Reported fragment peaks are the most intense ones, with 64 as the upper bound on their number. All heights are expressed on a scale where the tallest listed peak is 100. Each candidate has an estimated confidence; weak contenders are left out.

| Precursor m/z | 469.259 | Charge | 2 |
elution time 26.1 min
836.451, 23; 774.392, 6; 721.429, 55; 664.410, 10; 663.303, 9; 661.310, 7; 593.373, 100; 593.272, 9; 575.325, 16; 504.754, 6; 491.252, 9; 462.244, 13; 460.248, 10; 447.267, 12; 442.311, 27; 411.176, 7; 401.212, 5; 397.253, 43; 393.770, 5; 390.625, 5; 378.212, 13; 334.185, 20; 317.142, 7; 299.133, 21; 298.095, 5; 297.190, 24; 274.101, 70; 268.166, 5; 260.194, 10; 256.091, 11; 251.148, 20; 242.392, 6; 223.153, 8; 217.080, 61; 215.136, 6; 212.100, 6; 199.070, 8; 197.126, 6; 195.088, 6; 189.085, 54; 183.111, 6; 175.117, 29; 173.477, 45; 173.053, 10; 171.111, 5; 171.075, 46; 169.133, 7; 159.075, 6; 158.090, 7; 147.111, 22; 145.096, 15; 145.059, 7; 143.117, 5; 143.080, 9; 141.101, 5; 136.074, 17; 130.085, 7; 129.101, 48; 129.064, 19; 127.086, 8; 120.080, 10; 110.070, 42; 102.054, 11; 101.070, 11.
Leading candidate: TDGAPVHLK (very strong)
PTMs: none | Formula: C41H68N12O13 | Matched intensity: 63% | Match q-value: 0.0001 | Protein: Cytochrome c oxidase subunit 7A-related protein, mitochondrial (H4Q32_008940, A0ABQ8M4U1) | Observed mass: 936.503 Da | Order taken from the database: P5-V6
Annotated peaks:
836.451, 23 y8; 774.392, 6 none; 721.429, 55 y7; 664.410, 10 y6; 663.303, 9 none; 661.310, 7 none; 593.373, 100 y5; 593.272, 9 none; 575.325, 16 none; 504.754, 6 none; 491.252, 9 none; 462.244, 13 none; 460.248, 10 p-H2O^2+; 447.267, 12 int PVHL; 442.311, 27 none; 411.176, 7 none; 401.212, 5 none; 397.253, 43 y3; 393.770, 5 none; 390.625, 5 none; 378.212, 13 none; 334.185, 20 int PVH; 317.142, 7 none; 299.133, 21 none; 298.095, 5 none; 297.190, 24 y5^2+; 274.101, 70 b3; 268.166, 5 int APV; 260.194, 10 y2; 256.091, 11 b3-H2O; 251.148, 20 int HL; 242.392, 6 none; 223.153, 8 int HL-CO; 217.080, 61 b2; 215.136, 6 none; 212.100, 6 none; 199.070, 8 b2-H2O; 197.126, 6 int PV; 195.088, 6 none; 189.085, 54 a2; 183.111, 6 none; 175.117, 29 none; 173.477, 45 none; 173.053, 10 int DG; 171.111, 5 none; 171.075, 46 none; 169.133, 7 int PV-CO; 159.075, 6 none; 158.090, 7 none; 147.111, 22 y1; 145.096, 15 none; 145.059, 7 int DG-CO; 143.117, 5 none; 143.080, 9 none; 141.101, 5 none; 136.074, 17 none; 130.085, 7 y1-NH3; 129.101, 48 y1-H2O; 129.064, 19 int GA; 127.086, 8 none; 120.080, 10 none; 110.070, 42 imm(H); 102.054, 11 none; 101.070, 11 int GA-CO.

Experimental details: The sample was taken from Labeo rohita. Conditions of this sample: material: intestine tissue; treatment: vehicle (PBS injection); time: 48 hours post infection. Proteins were cut into peptides with trypsin. Run on Orbitrap Fusion, fragmented with HCD.